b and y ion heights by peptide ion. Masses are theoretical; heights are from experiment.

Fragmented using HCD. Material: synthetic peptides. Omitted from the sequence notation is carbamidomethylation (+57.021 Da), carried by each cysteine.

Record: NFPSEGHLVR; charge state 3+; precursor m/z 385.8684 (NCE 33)
175.119,689 (y1) / 262.119,130 (b2) / 262.669,70 (y4 2+) / 274.187,200 (y2) / 291.180,160 (y5 2+) / 355.701,50 (y6 2+) / 387.271,370 (y3) / 399.217,250 (y7 2+) /
447.743,270 (y8 2+) / 524.330,140 (y4) / 581.352,539 (y5) / 710.394,420 (y6) / 797.426,999 (y7)

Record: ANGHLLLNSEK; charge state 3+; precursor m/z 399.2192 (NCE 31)
147.113,659 (y1) / 186.087,130 (b2) / 276.155,270 (y2) / 363.187,679 (y3) / 380.168,190 (b4) / 477.230,999 (y4) / 493.252,290 (b5) / 505.785,170 (y9 2+) /
562.807,150 (y10 2+) / 590.314,839 (y5) / 606.336,240 (b6) / 703.398,789 (y6) / 719.420,40 (b7) / 816.483,729 (y7) / 833.463,30 (b8) / 953.541,30 (y8)

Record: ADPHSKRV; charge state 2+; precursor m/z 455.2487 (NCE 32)
187.071,40 (b2) / 313.690,360 (y5 2+) / 362.217,999 (y6 2+) / 402.282,30 (y3) / 419.730,20 (y7 2+) / 489.314,360 (y4) / 626.373,180 (y5) / 723.426,130 (y6)

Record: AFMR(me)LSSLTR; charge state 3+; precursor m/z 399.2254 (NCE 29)
175.119,70 (y1) / 219.113,40 (b2) / 260.639,20 (b4 2+) / 276.167,50 (y2) / 389.251,40 (y3) / 423.761,70 (y7 2+) / 476.283,90 (y4) / 489.282,999 (y8 2+) /
520.270,20 (b4) / 562.816,430 (y9 2+) / 563.315,380 (y5) / 676.399,70 (y6)

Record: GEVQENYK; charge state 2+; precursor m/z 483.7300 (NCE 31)
147.113,260 (y1) / 187.071,999 (b2) / 310.176,210 (y2) / 390.698,220 (y6 2+) / 424.219,430 (y3) / 553.262,569 (y4) / 681.320,839 (y5) / 780.389,889 (y6)

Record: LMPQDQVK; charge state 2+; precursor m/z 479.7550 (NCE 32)
147.113,70 (y1) / 245.132,90 (b2) / 246.181,20 (y2) / 357.693,999 (y6 2+) / 374.240,50 (y3) / 423.213,20 (y7 2+) / 489.267,150 (y4) / 617.325,150 (y5) /
714.378,999 (y6) / 845.419,20 (y7)

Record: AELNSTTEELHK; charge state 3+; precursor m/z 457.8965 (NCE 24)
147.113,70 (y1) / 201.087,549 (b2) / 284.172,70 (y2) / 314.171,30 (b3) / 378.698,40 (y6 2+) / 397.256,40 (y3) / 428.214,10 (b4) / 429.222,30 (y7 2+) /
472.738,150 (y8 2+) / 526.298,50 (y4) / 529.759,390 (y9 2+) / 586.301,999 (y10 2+) / 650.823,170 (y11 2+) / 655.341,110 (y5) / 756.389,210 (y6) / 857.436,130 (y7) /
944.468,220 (y8) / 1058.511,70 (y9)

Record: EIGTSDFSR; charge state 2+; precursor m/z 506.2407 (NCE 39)
175.119,360 (y1) / 243.134,50 (b2) / 262.151,180 (y2) / 409.219,959 (y3) / 524.246,310 (y4) / 611.278,689 (y5) / 712.326,120 (y6) / 769.348,999 (y7) /
882.432,20 (y8)

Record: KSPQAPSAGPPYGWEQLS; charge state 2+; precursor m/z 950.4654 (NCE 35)
106.050,327 (y1) / 216.134,365 (b2) / 219.134,327 (y2) / 313.187,115 (b3) / 347.193,230 (y3) / 441.246,346 (b4) / 461.243,211 (b10 2+) / 476.235,211 (y4) /
509.769,192 (b11 2+) / 512.283,999 (b5) / 591.301,250 (b12 2+) / 619.812,269 (b13 2+) / 712.852,115 (b14 2+) / 767.405,557 (b8) / 777.373,211 (b15 2+) / 824.426,999 (b9) /
921.479,480 (b10) / 1076.505,519 (y9) / 1181.595,500 (b12) / 1238.616,787 (b13) / 1388.648,96 (y13) / 1424.696,134 (b14)

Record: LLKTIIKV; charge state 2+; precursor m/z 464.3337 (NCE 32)
118.086,150 (y1) / 227.175,280 (b2) / 246.181,679 (y2) / 351.250,350 (y6 2+) / 355.270,110 (b3) / 359.265,220 (y3) / 405.794,50 (b7 2+) / 407.792,210 (y7 2+) /
456.318,689 (b4) / 472.349,100 (y4) / 569.402,400 (b5) / 573.397,539 (y5) / 682.486,350 (b6) / 701.492,999 (y6) / 810.581,30 (b7) / 814.576,260 (y7)